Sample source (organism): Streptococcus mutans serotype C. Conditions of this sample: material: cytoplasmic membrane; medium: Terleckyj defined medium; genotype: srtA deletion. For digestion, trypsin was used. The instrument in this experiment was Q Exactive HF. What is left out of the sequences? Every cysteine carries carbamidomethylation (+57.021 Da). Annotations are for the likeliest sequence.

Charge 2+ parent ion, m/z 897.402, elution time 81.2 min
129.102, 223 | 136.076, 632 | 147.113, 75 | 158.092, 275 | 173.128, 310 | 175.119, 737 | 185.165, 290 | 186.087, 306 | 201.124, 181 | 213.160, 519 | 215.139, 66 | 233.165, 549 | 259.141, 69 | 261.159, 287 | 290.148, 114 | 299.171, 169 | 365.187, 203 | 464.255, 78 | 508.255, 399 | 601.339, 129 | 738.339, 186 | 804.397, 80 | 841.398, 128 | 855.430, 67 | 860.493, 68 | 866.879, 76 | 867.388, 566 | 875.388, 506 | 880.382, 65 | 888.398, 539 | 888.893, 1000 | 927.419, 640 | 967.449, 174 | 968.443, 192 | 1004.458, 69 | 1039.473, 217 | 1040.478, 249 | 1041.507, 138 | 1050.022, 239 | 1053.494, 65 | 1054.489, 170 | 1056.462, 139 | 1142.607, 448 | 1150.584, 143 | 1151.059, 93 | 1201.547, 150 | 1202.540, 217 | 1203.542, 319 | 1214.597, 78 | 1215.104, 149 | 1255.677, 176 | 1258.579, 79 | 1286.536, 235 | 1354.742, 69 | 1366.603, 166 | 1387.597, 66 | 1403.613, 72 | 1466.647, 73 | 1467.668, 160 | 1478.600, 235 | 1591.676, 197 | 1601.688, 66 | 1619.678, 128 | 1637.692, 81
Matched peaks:
y1+ +R	175.12
y4+ +TMT	508.26
y6+ +TE	738.34
y7+ +E	867.39
b2+ +NA	186.09
b3+ +I	299.17
b8+	927.42
b9+ +E	1056.46
b12+ +TET	1387.60
b14+ +MT	1619.68
y2-NH3+	259.14
y12-NH3+	1478.60
b14-H2O+	1601.69
a2+	158.09
prec-H2O++	888.40
prec-NH3++	888.89
IS-CO internal	173.13
IS internal	201.12
imm(Y)	136.08
Sequence: NAISYLQDETETMTR with a sodium ion in place of a proton (+21.982 Da); the site is not settled
Confidence in the match: 90%
Protein match: Aldehyde-alcohol dehydrogenase (adhE, A0AAX1K2M4); Protein positions: 476-490; Observed mass: 1792.789 Da